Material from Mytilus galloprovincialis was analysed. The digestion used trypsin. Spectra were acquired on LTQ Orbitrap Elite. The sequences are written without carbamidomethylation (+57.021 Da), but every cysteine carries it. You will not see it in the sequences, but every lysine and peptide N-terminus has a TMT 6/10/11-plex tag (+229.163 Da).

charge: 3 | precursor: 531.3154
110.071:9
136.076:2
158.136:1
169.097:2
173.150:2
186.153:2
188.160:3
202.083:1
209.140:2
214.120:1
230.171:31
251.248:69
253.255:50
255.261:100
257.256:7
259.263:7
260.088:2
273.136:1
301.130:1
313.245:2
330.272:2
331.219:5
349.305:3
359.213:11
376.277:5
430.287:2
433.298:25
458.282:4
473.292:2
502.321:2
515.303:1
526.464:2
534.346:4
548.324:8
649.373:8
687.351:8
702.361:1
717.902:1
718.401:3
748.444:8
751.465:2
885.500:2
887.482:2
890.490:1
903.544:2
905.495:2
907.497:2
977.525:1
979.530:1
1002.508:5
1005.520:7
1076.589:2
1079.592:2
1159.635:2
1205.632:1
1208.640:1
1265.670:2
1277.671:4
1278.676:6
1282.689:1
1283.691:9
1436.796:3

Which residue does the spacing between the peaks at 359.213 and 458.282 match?
The gap amounts to 99.069; the matching residue is valine (V) at residue mass 99.068.

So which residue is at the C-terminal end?
K, that is, lysine.

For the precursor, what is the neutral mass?
1590.924 Da = 3 × (m/z − 1.00728).

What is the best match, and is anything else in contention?
EVGGDKN(deam)GK
Chance of being right: 0.99
Other candidates: n/a

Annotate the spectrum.
376.277 y1 | 433.298 y2 | 548.324 y3 | 359.213 b1 | 458.282 b2 | 515.303 b3 | 687.351 b5 | 1159.635 b7 | 331.219 a1 | 430.287 a2 | 230.171 cleaved tag

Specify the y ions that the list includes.
y1, y2 and y3.

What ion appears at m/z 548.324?
That's y3 at m/z 548.324, in other words the last 3 residues (NGK), charge 1+.

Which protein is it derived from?
Large ribosomal subunit protein eL6 (MGAL_10B089532, A0A8B6EI40), residues 15 to 23 (not unique: other genes encoding it, 1).

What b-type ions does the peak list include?
b1, b2, b3, b5 and b7.